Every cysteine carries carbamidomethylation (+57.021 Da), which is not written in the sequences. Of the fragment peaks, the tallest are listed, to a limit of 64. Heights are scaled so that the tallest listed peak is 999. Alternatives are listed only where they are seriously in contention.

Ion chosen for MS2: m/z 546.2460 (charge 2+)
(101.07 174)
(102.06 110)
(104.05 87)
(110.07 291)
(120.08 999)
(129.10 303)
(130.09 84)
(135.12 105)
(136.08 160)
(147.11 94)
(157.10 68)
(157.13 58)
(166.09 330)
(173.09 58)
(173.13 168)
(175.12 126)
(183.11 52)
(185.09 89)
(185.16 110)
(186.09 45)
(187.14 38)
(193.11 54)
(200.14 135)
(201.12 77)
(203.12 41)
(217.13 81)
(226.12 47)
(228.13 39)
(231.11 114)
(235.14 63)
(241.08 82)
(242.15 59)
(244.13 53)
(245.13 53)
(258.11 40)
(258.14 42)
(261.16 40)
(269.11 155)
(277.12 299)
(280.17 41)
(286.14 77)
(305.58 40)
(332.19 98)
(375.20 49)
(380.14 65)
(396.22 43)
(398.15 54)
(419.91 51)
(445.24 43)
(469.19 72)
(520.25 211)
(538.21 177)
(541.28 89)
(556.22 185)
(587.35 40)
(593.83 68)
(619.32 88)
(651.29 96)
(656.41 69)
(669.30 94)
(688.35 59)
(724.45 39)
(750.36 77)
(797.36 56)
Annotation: imm. Q = 101.07 | imm. E = 102.06 | imm. M = 104.05 | imm. H = 110.07 | imm. F = 120.08 | y1 = 166.09 | internal SL-28 = 173.13 | internal SL-18 = 183.11 | internal SL = 201.12 | internal LQ = 242.15 | internal QE = 258.11 | b2 = 269.11 | y2-18 = 277.12 | b3-18 = 380.14 | b3 = 398.15 | b4 = 469.19 | b5-18 = 538.21 | b5 = 556.22 | b6-18 = 651.29 | b6 = 669.30 | b7 = 797.36
Peptide call: HMEASLQEF, 99%
Elemental formula: C47H70N12O16S; Calculated monoisotopic mass: 1090.4753 Da; Matched intensity: 52%; Bonds covered: 7 of 8; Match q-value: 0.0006; Organism: Mus musculus; Residues the ladder does not order: H1-M2

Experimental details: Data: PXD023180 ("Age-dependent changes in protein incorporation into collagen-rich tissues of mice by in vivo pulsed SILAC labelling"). Sample from Mus musculus. The sample: treatment: pulsed SILAC heavy lysine diet. Proteins were proteolysed with trypsin. The fragments were produced by HCD.